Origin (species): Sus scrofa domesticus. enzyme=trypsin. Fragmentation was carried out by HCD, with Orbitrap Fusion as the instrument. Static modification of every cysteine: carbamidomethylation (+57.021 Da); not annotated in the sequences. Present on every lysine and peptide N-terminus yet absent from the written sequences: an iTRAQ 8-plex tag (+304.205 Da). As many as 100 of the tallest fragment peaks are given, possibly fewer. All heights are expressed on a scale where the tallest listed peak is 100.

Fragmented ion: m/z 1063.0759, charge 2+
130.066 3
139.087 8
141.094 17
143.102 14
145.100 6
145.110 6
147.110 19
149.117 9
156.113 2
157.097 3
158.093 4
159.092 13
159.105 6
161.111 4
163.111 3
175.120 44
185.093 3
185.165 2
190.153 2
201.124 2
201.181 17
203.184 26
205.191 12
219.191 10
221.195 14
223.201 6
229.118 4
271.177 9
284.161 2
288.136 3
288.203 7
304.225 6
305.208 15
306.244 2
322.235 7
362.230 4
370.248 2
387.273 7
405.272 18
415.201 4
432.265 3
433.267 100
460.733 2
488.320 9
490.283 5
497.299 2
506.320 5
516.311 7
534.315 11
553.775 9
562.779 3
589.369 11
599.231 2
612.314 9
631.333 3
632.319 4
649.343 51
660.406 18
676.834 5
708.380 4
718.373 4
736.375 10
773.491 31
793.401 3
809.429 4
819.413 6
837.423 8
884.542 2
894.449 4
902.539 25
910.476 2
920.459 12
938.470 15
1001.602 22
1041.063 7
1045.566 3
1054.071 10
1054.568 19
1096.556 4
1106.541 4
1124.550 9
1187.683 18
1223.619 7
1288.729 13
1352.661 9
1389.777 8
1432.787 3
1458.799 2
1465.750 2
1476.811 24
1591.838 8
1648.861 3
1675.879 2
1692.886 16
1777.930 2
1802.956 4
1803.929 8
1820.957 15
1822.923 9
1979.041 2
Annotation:
ion	m/z
y1	175.120
y2	288.203
y3	387.273
y4	488.320
y5	589.369
y6	660.406
y7	773.491
y8	902.539
y9	1001.602
y10	1187.683
y11	1288.729
y12	1389.777
y13	1476.811
y14	1591.838
y15	1692.886
b1	433.267
b2	534.315
b3	649.343
b4	736.375
b5	837.423
b6	938.470
b7	1124.550
b8	1223.619
b9	1352.661
b10	1465.750
y1-NH3	158.093
y2-NH3	271.177
y3-NH3	370.248
y13-H2O	1458.799
b2-H2O	516.311
b3-H2O	631.333
b3-NH3	632.319
b4-H2O	718.373
b5-H2O	819.413
b6-H2O	920.459
b7-H2O	1106.541
a2	506.320
a4	708.380
a5	809.429
a6	910.476
a7	1096.556
precursor-H2O²⁺	1054.071
precursor-NH3²⁺	1054.568
internal TV	201.124
internal VE	229.118
internal TW	288.136
internal WVE	415.201
Imm-W	159.092
Suggested sequence: QTDSTTWVELATTVIR
Est. probability: 99%
Modified residues: only the fixed ones
Formula: C86[13C]7H153N24[15N]O31
Monoisotopic mass: 2124.1370 Da
Precursor error: +0.1 ppm
Explained intensity: 63%
Cleavages seen: 15 of 15
Observed mass: 2124.137 Da